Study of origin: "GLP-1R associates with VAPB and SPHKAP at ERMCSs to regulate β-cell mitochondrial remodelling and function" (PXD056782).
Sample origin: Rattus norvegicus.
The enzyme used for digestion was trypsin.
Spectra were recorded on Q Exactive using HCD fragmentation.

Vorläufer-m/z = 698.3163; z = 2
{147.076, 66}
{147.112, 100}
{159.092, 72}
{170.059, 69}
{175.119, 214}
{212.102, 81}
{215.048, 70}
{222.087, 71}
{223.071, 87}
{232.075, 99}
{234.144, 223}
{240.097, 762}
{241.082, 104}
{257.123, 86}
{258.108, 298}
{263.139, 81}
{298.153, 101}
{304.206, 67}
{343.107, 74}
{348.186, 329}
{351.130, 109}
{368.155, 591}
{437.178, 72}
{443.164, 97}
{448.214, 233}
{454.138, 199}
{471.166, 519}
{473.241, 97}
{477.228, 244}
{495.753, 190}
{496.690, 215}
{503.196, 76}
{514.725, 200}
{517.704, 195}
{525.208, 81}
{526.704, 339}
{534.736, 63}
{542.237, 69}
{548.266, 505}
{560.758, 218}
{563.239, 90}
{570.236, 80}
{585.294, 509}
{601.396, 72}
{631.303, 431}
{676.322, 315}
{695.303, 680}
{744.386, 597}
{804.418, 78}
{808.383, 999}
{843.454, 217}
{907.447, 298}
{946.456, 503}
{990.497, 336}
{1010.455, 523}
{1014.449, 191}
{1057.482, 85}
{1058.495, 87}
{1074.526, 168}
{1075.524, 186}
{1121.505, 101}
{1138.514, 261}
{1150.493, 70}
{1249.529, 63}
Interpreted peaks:
  147.11 y1 +K
  234.14 y2 +S
  348.19 y3 +N
  477.23 y4 +E
  548.27 y5 +A
  695.30 y6 +M(ox)
  808.38 y7 +I
  907.45 y8 +V
  1010.46 y9 +C
  1138.51 y10 +Q
  258.11 b2 +EQ
  631.30 y6-CH4SO
  744.39 y7-CH4SO
  843.45 y8-CH4SO
  1074.53 y10-CH4SO
  560.76 y10-H2O 2+
  240.10 b2-H2O
  241.08 b2-NH3
  368.16 b3-H2O
  471.17 b4-H2O
  570.24 b5-H2O
  232.08 internal QC
  257.12 internal QQ
  1075.52 y10-CH4SO isotope
Putative peptide: EQQCVIM(ox)AENSK, probability 99%
PTMs: oxidation on M7 | Elemental formula: C55H94N16O22S2 | Backbone bonds with an ion: 10 of 11 | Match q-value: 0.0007 | Observed mass: 1394.618 Da | Order taken from the database: E1-Q2